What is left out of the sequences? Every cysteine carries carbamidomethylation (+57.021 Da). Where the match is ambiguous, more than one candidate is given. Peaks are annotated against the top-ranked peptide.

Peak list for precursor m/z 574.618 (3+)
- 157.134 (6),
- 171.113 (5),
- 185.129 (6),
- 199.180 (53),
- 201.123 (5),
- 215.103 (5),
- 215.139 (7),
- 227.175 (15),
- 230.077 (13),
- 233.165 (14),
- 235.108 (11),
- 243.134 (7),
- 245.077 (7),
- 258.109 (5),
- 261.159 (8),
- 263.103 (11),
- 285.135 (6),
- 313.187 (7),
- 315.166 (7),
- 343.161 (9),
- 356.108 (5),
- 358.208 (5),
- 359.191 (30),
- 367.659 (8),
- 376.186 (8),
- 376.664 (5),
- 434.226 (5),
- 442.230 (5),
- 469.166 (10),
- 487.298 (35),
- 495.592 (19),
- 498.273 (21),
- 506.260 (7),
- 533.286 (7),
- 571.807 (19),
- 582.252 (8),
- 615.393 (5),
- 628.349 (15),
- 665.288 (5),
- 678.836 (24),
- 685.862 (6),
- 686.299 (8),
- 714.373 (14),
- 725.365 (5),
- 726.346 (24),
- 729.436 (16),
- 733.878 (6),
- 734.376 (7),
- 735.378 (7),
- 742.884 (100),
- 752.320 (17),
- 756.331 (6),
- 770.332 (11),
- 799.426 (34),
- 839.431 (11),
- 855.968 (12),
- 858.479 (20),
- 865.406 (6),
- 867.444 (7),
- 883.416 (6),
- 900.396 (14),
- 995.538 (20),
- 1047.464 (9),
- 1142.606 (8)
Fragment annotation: y3 at 359.191, y6 at 726.346, b7-H2O at 752.320, y7 at 839.431, b7 at 770.332, b4 at 469.166, b5 at 582.252, y4 at 506.260, b8 at 883.416, b8-H2O at 865.406, b7-H2O++ at 376.664, b6-H2O at 665.288
Potential peptides:
  HSDELTSLLGYFPN(+0.98)K (0.95)
PTMs: deamidation on N14 | Elemental formula: C78H116N18O26 | Species: Homo sapiens | Order taken from the database: H1-E4, T6-S7, G10-Y11, P13-K15

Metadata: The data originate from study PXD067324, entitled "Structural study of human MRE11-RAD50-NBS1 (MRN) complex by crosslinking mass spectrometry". The sample under study is from Homo sapiens. Crosslinking mass spectrometry of purified recombinant human MRE11-RAD50-NBS1 (MRN) complex bound to DNA in the presence of ATM, to support cryo-EM structural models of DNA end sensing. One crosslinked gel sample was injected twice with two stepped collision energy settings. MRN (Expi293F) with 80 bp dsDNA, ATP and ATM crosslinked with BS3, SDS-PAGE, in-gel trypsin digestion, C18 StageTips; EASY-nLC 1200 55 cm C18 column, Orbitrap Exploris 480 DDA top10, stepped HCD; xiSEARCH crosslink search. Experimental condition: material: purified recombinant MRN complex with ATM and DNA; strain: Expi293F (expression host); treatment: BS3 crosslinking with 80 bp dsDNA, ATP and ATM; extract: in-gel trypsin digest. The sample was digested using trypsin. Acquisition was done on Orbitrap Exploris 480. The peak lists were processed by MaxQuant, which moves fragments of known charge to their 1+ m/z.